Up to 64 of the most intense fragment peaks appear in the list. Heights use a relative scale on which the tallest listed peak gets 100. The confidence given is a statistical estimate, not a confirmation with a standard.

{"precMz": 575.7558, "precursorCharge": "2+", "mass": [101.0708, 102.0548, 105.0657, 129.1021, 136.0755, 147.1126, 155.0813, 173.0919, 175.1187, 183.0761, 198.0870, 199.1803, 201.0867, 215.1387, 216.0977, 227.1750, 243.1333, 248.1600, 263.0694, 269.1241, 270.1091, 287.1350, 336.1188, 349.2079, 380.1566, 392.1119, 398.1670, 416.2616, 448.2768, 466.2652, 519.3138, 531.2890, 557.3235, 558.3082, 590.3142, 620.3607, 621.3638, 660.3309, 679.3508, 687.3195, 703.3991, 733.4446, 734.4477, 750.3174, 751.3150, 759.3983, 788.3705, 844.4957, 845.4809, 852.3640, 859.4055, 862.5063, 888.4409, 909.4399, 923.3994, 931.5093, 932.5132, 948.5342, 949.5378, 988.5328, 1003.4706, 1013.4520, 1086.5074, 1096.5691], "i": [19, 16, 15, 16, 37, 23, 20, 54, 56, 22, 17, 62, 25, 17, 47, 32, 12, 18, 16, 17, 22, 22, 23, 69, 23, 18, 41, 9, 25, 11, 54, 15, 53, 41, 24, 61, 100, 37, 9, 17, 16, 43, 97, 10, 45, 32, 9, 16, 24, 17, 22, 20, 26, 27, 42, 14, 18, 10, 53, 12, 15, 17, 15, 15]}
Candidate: M[+15.9949]DEVEDQLR
Certainty: good, 90%
Mods: oxidation on M1
Explained intensity: 14%
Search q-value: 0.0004
Fragment assignments: 175.1187 -> y1 | 416.2616 -> y3 | 531.2890 -> y4 | 660.3309 -> y5 | 759.3983 -> y6 | 888.4409 -> y7 | 1003.4706 -> y8 | 263.0694 -> b2 | 392.1119 -> b3 | 101.0708 -> Q immonium | 102.0548 -> E immonium

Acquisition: The specimen is from Nicotiana benthamiana. Recorded for this sample: material: leaf nuclear fractions and isolated Cajal bodies; extract: fluorescence-activated sorted nuclei and particles, crosslink reversed; method: label-free, Orbitrap Exploris 480, top20 HCD; pooled peak list. Digestion: trypsin. Where isotope peaks gave a fragment's charge, it was converted to its singly charged m/z.